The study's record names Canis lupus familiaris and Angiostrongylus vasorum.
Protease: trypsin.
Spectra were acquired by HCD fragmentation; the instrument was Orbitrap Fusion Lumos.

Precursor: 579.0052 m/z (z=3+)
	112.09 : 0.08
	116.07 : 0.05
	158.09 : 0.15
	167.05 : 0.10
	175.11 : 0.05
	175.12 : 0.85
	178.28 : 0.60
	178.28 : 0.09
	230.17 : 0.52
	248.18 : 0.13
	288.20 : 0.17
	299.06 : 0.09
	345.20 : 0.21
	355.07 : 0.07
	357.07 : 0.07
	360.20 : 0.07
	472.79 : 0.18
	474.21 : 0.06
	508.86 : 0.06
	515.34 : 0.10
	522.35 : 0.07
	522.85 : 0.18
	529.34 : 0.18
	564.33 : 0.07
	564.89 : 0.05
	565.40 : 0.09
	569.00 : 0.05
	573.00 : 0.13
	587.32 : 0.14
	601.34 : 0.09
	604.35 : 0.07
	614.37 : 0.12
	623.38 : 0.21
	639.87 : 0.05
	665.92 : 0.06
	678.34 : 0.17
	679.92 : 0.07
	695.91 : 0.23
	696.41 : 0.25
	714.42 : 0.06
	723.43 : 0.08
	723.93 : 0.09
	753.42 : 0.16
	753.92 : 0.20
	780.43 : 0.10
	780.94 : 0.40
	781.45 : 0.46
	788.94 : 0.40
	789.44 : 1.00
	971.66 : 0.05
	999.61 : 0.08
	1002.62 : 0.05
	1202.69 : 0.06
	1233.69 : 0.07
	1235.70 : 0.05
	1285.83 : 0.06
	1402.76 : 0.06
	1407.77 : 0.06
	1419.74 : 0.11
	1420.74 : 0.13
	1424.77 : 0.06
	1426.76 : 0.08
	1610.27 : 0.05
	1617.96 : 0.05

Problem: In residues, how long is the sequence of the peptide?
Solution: Residue count: 11.

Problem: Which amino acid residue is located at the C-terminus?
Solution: Arginine, i.e. R.

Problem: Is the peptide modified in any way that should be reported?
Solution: Yes. On the peptide: a TMT 6/10/11-plex tag on the N-terminus and a TMT 6/10/11-plex tag on K4.

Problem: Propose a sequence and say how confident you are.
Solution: [TMT6plex]-DLEK[TMT6plex]LTSLSDR (very high)

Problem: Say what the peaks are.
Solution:
imm. R-NH3 112.09
y1-NH3 158.09
y1 175.12
intact tag 230.17
b1 345.20
b4 2+ 472.79
b5 2+ 529.34
precursor-H2O 3+ 573.00
b3 587.32
b7-H2O 2+ 614.37
b7 2+ 623.38
y6 678.34
b8 2+ 679.92
y10 2+ 695.91
y10 2+ isotope 696.41
b9-H2O 2+ 714.42
b9 2+ 723.43
b9 2+ isotope 723.93
b10 2+ 780.94
b10 2+ isotope 781.45

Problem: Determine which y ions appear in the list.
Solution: y1, y6 and y10.

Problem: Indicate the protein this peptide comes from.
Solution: C4a anaphylatoxin (LOC481722, A0A8P0PB17, Canis lupus), residues 1654 to 1664 (other genes whose proteins hold it: 1).